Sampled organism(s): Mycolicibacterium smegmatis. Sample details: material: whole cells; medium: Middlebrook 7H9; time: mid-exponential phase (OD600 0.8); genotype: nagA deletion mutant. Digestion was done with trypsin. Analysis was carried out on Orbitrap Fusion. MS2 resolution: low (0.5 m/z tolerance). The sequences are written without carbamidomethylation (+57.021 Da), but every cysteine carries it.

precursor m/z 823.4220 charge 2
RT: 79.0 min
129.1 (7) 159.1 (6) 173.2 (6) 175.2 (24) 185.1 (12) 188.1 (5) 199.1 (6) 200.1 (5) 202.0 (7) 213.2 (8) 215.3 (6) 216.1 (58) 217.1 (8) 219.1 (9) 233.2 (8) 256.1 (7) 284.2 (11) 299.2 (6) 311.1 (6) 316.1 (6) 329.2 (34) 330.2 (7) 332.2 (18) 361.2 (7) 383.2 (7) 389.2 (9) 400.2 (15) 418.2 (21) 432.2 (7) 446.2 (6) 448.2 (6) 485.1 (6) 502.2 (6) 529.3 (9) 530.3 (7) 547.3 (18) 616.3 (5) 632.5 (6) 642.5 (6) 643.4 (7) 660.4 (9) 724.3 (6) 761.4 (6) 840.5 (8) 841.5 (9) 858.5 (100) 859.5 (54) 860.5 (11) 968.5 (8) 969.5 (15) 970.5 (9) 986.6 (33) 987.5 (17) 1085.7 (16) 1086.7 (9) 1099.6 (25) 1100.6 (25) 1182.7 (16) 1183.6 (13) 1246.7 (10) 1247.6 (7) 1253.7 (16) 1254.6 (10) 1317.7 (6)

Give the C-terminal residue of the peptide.
Arginine (R).

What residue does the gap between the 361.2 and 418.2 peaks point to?
Measured gap 57.0 versus residue mass 57.0: a match to glycine (G).

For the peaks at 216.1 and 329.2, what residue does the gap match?
The two peaks differ by 113.1; this matches leucine or isoleucine (L/I), residue mass 113.1.

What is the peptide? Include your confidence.
  TNLAM[+15.9949]LQPTIEGWR (99%)

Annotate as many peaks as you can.
159.1 = immonium W; 175.2 = y1; 188.1 = a2; 199.1 = b2-NH3; 216.1 = b2; 311.1 = b3-H2O; 329.2 = b3; 361.2 = y2; 383.2 = b4-NH3; 400.2 = b4 or y3-H2O; 418.2 = y3; 529.3 = b5-H2O or y4-H2O; 547.3 = y4 or b5; 632.5 = a6; 660.4 = b6 or y5; 761.4 = y6; 840.5 = y7-H2O; 841.5 = y7-NH3; 858.5 = y7; 859.5 = y7+i; 969.5 = b9-NH3 or y8-NH3; 986.6 = y8; 987.5 = y8+i; 1099.6 = y9 or b10; 1246.7 = y10; 1247.6 = y10+i; 1317.7 = y11

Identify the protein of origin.
Phosphoenolpyruvate carboxykinase [GTP] (pckG, A0QP32), residues 276 to 289.

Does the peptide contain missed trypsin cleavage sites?
It has none.

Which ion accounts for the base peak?
The signal at m/z 858.5 corresponds to y7, namely the last 7 residues (PTIEGWR), charge 1+.